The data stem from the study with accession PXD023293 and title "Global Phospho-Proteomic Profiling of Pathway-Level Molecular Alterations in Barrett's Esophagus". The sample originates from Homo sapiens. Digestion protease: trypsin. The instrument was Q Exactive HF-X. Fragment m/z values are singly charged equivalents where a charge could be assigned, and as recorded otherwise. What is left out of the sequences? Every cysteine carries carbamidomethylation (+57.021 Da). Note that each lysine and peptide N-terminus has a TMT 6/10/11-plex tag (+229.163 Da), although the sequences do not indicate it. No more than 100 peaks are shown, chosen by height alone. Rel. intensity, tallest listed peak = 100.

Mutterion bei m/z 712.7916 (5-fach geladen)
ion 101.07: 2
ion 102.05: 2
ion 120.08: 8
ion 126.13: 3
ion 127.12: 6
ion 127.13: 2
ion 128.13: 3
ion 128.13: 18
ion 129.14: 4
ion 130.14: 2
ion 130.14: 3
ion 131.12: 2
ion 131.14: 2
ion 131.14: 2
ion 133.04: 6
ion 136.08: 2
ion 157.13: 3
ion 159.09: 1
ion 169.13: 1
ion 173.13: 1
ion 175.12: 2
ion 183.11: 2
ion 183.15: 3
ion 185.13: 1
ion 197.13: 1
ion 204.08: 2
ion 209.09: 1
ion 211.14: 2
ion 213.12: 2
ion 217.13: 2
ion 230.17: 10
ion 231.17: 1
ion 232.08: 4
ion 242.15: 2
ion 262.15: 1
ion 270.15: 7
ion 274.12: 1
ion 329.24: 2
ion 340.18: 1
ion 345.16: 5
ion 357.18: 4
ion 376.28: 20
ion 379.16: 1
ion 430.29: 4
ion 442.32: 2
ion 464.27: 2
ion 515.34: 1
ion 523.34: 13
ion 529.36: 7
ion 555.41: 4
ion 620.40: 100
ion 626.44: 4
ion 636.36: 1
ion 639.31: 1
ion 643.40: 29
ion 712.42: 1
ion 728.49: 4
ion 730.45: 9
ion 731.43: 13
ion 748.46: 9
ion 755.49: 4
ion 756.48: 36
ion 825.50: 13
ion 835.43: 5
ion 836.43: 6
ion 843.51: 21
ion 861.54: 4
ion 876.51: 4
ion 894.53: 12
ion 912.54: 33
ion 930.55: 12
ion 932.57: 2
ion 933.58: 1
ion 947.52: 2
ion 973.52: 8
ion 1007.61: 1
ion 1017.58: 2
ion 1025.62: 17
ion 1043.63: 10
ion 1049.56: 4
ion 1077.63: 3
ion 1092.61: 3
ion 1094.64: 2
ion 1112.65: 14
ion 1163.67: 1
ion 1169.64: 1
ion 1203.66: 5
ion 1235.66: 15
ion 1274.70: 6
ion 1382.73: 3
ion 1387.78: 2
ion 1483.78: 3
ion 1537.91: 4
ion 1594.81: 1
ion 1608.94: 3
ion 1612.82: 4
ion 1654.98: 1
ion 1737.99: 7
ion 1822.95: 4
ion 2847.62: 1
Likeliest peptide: VILAEFDYKAEPLETFPFDQSKER (very strong)
PTMs: only the fixed ones
Molecular formula: C157[13C]12H258N33[15N]3O47
Monoisotopic mass: 3558.9219 Da
Mass error: -0.1 ppm
Share of listed intensity explained: 27%
Backbone bonds with an ion: 16 of 23
Protein: Sulfide:quinone oxidoreductase, mitochondrial (SQOR, Q9Y6N5)
Residues: 388-411
Precursor neutral mass: 3558.922 Da
Order taken from the database: F6-D7, Y8-K9, P12-L13, P17-D19, S21-E23
Peak identities: y1 at 175.12, y4 at 748.46, y5 at 876.51, y8 at 1235.66, y9 at 1382.73, y10 at 1483.78, y11 at 1612.82, y13 at 1822.95, b1 at 329.24, b2 at 442.32, b3 at 555.41, b4 at 626.44, b5 at 755.49, b7 at 1017.58, b9 at 1537.91, b10 at 1608.94, b11 at 1737.99, y4-H2O at 730.45, y4-NH3 at 731.43, y11-H2O at 1594.81, int DYK at 636.36, imm(Q) at 101.07, imm(E) at 102.05, imm(F) at 120.08, imm(Y) at 136.08, cleaved tag at 230.17, reporter at 126.13, reporter at 127.12, reporter at 127.13, reporter at 128.13, reporter at 128.13, reporter at 129.14, reporter at 130.14, reporter at 130.14, reporter at 131.14, reporter at 131.14, cleaved tag M+1 at 231.17